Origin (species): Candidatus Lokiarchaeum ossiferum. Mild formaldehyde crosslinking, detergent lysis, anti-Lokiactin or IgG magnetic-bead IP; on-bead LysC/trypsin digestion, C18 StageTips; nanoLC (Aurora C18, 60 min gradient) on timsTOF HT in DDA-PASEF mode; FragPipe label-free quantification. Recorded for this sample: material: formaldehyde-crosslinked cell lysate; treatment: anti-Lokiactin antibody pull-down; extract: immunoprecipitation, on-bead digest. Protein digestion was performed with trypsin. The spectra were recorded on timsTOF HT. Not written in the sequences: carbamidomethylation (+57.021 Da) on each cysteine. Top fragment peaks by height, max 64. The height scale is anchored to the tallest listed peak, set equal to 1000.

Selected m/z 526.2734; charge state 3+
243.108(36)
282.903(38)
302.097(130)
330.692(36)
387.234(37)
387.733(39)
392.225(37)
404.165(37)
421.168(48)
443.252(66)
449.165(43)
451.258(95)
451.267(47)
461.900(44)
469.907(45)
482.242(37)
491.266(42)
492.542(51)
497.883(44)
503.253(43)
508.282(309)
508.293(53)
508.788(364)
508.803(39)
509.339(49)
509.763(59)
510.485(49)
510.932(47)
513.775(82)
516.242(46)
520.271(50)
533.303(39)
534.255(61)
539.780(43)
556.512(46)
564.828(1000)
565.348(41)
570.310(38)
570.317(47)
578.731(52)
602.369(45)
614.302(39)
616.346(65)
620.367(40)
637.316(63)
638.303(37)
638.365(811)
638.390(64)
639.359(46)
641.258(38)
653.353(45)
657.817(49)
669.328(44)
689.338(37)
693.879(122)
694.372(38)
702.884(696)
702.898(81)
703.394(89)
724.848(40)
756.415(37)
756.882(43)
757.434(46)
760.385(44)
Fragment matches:
330.692: y5^2
387.234: y6^2 +I
451.267: y7^2 +Q
508.282: y8^2 +N
564.828: y9^2 +I
638.365: y10^2 +F
702.884: y11^2 +E
760.385: y12^2 +D
302.097: b3 +GDE
449.165: b4 +F
693.879: y11-H2O^2
694.372: y11-NH3^2
421.168: a4
520.271: parent-H2O^3
243.108: int. NQ
443.252: int. ITDI
508.788: y8^2 M+1
Call: GDEFINQITDIRR (0.99)
Modified residues: none; Cleavages seen: 8 of 12; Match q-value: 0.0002; Protein: DUF47 family protein (NEF87_004933, A0ABY6HZ17); Protein positions: 145-157; Protein's organism: Candidatus Lokiarchaeum; Observed mass: 1575.798 Da